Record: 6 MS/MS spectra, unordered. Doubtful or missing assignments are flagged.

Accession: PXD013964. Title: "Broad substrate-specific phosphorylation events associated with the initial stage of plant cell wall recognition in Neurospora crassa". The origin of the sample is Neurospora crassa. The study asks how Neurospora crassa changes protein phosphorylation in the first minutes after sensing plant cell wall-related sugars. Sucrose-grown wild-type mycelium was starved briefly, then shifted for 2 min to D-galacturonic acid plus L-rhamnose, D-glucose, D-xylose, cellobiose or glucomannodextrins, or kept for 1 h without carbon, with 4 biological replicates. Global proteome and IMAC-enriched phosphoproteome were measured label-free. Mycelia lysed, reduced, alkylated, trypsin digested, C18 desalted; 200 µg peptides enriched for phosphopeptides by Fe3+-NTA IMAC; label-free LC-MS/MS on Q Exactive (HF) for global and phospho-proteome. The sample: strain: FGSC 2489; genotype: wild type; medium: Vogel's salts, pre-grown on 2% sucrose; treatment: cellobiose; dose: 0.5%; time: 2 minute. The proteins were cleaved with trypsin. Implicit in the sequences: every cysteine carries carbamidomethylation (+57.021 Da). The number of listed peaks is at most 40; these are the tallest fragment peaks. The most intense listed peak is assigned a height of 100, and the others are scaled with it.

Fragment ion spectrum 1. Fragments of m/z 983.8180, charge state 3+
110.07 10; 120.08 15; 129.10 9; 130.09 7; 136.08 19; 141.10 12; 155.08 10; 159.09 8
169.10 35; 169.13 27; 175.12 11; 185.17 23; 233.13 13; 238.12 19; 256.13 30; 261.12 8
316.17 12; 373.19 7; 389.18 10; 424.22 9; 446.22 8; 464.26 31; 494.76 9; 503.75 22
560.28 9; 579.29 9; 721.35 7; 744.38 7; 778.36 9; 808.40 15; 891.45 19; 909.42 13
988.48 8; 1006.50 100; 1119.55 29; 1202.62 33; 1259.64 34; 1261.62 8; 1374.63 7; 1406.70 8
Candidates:
1. IPGPGHGQFPMPASPAFGPVPTSAADFAAR as its M+1 isotope [very likely]
Share of listed intensity explained: 76%; Protein match: Sec23/Sec24 family protein (NCU06868, Q7S0J9); Residues the ladder does not order: I1-Q8, P12-A16, P19-V20, P21-T22, F27-A29
Ions assigned: 175.12: y1, 464.26: y4, 579.29: y5, 721.35: y7, 808.40: y8, 1006.50: y10, 503.75: y10^2, 1202.62: y12, 1259.64: y13, 1406.70: y14, 744.38: b8, 891.45: b9, 446.22: b9^2, 494.76: b10^2, 1119.55: b11, 560.28: b11^2, 988.48: y10-H2O, 141.10: int(PA-CO), 155.08: int(PG), 169.10: int(PA), 238.12: int(PAS-H2O), 256.13: int(PAS), 316.17: int(PAF), 373.19: int(QFP), 424.22: int(PASPA), 110.07: immonium H, 120.08: immonium F

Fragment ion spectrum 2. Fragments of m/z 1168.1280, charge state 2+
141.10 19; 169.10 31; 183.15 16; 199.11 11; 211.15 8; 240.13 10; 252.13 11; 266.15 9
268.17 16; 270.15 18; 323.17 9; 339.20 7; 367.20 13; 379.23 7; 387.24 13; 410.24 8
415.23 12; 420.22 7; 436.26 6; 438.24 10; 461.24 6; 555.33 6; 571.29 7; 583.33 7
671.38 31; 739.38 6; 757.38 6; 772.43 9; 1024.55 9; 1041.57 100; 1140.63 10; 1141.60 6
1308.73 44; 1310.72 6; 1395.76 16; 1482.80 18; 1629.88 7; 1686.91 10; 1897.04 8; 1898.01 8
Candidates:
1. APTPAPLGFSSPAVPTATPIGAASR as its M+1 isotope [near certain]
Share of listed intensity explained: 86%; Protein match: Actin binding protein (NCU10073, Q7S016); Residues the ladder does not order: A1-P2, P6-L7, P12-A13, P15-A17, P19-I20, G21-R25
Ions assigned: 461.24: y5, 671.38: y7, 772.43: y8, 1041.57: y11, 1140.63: y12, 1308.73: y14, 1395.76: y15, 1482.80: y16, 1629.88: y17, 1686.91: y18, 1897.04: y20, 169.10: b2, 270.15: b3, 367.20: b4, 438.24: b5, 1024.55: y11-NH3, 252.13: b3-H2O, 420.22: b5-H2O, 141.10: a2, 339.20: a4, 410.24: a5, 183.15: int(PL-CO), 199.11: int(PT), 211.15: int(PL), 266.15: int(PAP), 268.17: int(PLG), 379.23: int(PAPL), 415.23: int(PLGF), 436.26: int(PAPLG), 583.33: int(PAPLGF)

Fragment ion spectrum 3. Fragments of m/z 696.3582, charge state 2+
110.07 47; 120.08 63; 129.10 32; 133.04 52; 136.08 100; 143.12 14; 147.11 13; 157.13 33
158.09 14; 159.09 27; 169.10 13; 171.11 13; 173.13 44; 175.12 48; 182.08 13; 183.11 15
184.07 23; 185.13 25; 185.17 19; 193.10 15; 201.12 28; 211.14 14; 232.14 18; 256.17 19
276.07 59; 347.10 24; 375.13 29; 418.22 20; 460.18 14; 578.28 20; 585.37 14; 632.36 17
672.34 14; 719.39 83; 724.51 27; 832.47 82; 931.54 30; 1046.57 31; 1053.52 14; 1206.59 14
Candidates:
1. LACDVISTLWGR as its M+1 isotope [near certain]
Share of listed intensity explained: 48%; Protein match: Phosphoribosylaminoimidazole carboxylase (NCU03194, Q7SGX5); Residues the ladder does not order: L1-A2, T8-L9
Ions assigned: 175.12: y1, 232.14: y2, 418.22: y3, 632.36: y5, 719.39: y6, 832.47: y7, 931.54: y8, 1046.57: y9, 1206.59: y10, 185.13: b2, 460.18: b4, 672.34: b6, 158.09: y1-NH3, 157.13: a2, 347.10: int(ACD), 375.13: int(CDV), 133.04: immonium C(cam), 159.09: immonium W

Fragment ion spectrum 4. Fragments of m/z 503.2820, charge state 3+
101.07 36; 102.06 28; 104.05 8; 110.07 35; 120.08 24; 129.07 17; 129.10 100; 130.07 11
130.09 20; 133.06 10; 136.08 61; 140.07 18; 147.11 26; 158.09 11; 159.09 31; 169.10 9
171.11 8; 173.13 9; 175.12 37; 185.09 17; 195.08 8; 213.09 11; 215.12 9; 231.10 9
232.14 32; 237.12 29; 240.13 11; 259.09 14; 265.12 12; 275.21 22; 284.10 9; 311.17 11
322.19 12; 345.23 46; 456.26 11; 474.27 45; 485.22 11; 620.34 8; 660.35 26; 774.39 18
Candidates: no confident match

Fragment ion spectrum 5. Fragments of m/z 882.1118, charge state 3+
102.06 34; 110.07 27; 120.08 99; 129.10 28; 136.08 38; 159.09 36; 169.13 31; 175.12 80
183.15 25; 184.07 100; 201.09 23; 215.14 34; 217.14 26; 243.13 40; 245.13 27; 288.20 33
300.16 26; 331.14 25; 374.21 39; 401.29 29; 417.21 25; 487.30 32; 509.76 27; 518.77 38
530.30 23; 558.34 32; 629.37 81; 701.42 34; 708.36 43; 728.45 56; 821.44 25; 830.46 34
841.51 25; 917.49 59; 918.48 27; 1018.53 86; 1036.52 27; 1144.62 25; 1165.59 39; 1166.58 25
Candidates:
1. LPDEGPVLNTIEEAFTSENWIIR as its M+1 isotope [very likely]
Share of listed intensity explained: 52%; Protein match: Dolichyl-diphosphooligosaccharide--protein glycosyltransferase subunit STT3 (ti, A7UW38); Residues the ladder does not order: L1-V7, N9-T10, I11-A14, N19-W20
Ions assigned: 175.12: y1, 288.20: y2, 401.29: y3, 701.42: y5, 830.46: y6, 917.49: y7, 1018.53: y8, 509.76: y8^2, 1165.59: y9, 708.36: b7, 821.44: b8, 1036.52: b10, 183.15: a2, 201.09: int(EA), 215.14: int(TI), 243.13: int(IE), 102.06: immonium E, 120.08: immonium F, 159.09: immonium W

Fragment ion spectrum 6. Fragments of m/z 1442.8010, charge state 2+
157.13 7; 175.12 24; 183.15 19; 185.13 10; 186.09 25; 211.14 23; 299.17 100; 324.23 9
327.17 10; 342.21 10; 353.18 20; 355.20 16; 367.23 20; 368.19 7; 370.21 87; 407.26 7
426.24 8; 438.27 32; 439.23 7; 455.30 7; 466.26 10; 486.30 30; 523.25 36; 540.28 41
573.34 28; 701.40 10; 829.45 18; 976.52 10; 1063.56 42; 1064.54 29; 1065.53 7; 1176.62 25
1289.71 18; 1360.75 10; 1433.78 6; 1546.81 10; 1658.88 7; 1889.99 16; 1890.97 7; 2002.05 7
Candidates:
1. ALNALSTPLITELN(+0.98)AALLSFQQSPTIR as its M+1 isotope [very likely]
Share of listed intensity explained: 69%; Protein match: Probable enoyl-CoA hydratase, mitochondrial (NCU06448, Q7RYW9); Residues the ladder does not order: A1-L2, L5-I10, T11-L13, N14-A15, P24-I26
Ions assigned: 175.12: y1, 486.30: y4, 573.34: y5, 701.40: y6, 829.45: y7, 976.52: y8, 1063.56: y9, 1176.62: y10, 1289.71: y11, 1360.75: y12, 1546.81: y14, 1889.99: y17, 185.13: b2, 299.17: b3, 370.21: b4, 353.18: b4-NH3, 466.26: b5-NH3, 157.13: a2, 342.21: a4, 1433.78: precursor-NH3^2, 183.15: int(PL-CO), 186.09: int(NA), 211.14: int(PL), 324.23: int(PLI)